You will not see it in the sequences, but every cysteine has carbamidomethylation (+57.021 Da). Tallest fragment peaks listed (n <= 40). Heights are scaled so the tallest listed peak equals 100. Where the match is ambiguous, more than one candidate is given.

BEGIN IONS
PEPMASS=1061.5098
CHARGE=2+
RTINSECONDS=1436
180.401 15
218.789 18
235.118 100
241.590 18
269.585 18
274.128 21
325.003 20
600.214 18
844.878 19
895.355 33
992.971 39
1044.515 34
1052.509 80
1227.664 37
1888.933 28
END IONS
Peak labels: 235.118 [b2], 274.128 [b3-H2O], 895.355 [b10], 992.971 [y23(2+)], 1052.509 [p-H2O(2+)], 1227.664 [y14]
Putative peptide: HPGGGESDASPEAGSGGGGVALKK
ID confidence: 0.60
Neutral mass: 2121.005 Da

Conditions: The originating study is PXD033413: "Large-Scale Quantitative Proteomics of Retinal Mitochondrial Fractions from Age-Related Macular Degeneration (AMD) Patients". Sample origin: Homo sapiens. The digestion used trypsin. Instrument used: Orbitrap Fusion Lumos.